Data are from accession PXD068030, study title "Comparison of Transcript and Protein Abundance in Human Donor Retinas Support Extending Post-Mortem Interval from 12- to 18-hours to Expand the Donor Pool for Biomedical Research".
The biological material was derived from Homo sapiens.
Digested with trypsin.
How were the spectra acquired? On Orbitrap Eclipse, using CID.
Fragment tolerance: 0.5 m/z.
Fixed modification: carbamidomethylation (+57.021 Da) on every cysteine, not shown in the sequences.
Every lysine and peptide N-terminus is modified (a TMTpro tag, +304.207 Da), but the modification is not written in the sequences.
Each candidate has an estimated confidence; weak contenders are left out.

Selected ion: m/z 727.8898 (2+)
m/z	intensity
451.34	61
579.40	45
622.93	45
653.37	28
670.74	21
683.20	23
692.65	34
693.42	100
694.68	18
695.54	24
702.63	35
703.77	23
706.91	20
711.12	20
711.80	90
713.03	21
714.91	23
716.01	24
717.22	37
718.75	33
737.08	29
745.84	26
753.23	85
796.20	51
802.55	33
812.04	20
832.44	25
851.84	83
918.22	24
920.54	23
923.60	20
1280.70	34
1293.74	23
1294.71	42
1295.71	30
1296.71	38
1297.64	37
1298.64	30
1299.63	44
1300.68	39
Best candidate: GGISNVWFDR [90%]
Modifications: only the fixed ones | Molecular formula: C60[13C]7H100N16[15N]2O18 | Error: +0.8 ppm | Explained intensity: 8% | Bond coverage: 3 of 9 | Taxon: Homo sapiens | Residues the ladder does not order: G1-I3, S4-V6, W7-D9
Fragment ions:
718.75  parent-H2O^2
832.44  b6
923.60  y7
1280.70  b9